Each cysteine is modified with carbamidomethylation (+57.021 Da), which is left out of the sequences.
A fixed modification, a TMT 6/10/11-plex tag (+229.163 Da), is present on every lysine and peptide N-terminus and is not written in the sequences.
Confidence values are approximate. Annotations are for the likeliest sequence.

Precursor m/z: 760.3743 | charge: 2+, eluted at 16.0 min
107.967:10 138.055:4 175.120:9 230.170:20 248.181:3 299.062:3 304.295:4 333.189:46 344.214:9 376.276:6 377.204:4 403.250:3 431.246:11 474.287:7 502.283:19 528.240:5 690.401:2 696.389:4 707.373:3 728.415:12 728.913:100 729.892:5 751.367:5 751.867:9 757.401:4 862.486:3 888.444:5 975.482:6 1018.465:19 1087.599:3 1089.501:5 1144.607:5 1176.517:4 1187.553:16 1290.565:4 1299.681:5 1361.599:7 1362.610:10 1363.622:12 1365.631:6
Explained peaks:
y1 +R 175.120
y3 +GT 333.189
y10 1018.465
y11 +A 1089.501
b1 +N 344.214
b2 +S 431.246
b3 +A 502.283
b6 +PAS 757.401
b7 +M 888.444
b8 +S 975.482
b10 +PD 1187.553
y5-NH3 528.240
a2 403.250
a3 474.287
parent-H2O^2+ 751.367
parent-NH3^2+ 751.867
intact tag 230.170
Best candidate: NSAPASMSPDGTR (high, 99%)
Formula: C58[13C]4H103N18[15N]O23S; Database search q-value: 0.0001; Protein's organism: Rattus norvegicus; Neutral mass: 1518.734 Da; Order taken from the database: P4-S6, P9-D10, G11-T12

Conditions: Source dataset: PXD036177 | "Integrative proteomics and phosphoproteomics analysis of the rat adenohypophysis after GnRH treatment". Sample: Rattus norvegicus. Sample details: material: adenohypophysis; multiplexed conditions: negative control and GnRH (gonadorelin) treated. Protease for the digest: trypsin. Instrument = Q Exactive HF; fragmentation = HCD.